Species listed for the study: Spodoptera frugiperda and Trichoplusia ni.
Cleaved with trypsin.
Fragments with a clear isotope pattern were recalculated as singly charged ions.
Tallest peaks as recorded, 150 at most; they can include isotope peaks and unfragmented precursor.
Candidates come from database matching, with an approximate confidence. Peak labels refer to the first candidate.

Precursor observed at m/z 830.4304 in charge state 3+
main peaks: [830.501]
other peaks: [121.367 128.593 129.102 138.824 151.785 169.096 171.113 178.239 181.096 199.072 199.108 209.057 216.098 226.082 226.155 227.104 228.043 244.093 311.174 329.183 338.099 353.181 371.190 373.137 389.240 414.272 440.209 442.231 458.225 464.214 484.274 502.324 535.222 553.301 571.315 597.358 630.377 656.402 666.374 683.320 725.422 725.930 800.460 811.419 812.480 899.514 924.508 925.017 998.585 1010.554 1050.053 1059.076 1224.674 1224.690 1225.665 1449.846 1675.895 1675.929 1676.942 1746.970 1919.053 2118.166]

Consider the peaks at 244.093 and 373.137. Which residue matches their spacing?
The spacing comes out at 129.044. That corresponds to glutamate (E), residue mass 129.043.

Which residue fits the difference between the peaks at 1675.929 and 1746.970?
That is a gap of 71.041, so it matches alanine (A) (residue mass 71.037).

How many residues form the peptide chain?
Residues: 23.

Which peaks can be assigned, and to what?
m/z 129.102: y1-H2O
m/z 169.096: internal-AP
m/z 171.113: internal-AV
m/z 181.096: internal-PT-H2O
m/z 199.108: internal-PT
m/z 216.098: a2
m/z 226.082: b2-H2O
m/z 226.155: internal-PK
m/z 227.104: internal-EP
m/z 244.093: b2
m/z 373.137: b3
m/z 414.272: y4
m/z 442.231: internal-PTATA
m/z 725.422: y13++
m/z 725.930: y13++ isotope
m/z 800.460: y7
m/z 899.514: y8
m/z 924.508: y17++
m/z 925.017: y17++ isotope
m/z 998.585: y9
m/z 1010.554: y19++
m/z 1059.076: y20++
m/z 1224.690: y11
m/z 1449.846: y13
m/z 1675.929: y15
m/z 1676.942: y15 isotope
m/z 1746.970: y16
m/z 1919.053: y18

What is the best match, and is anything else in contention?
ENEPTATAPEPKPEVVEEKPAVK
Confidence: 0.99

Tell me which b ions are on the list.
b2 and b3.

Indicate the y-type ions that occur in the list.
y4, y7, y8, y9, y11, y13, y15, y16, y17, y18, y19 and y20.

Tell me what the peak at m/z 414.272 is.
Peak at m/z 414.272, assigned y4: the last 4 residues (PAVK), charge 1+.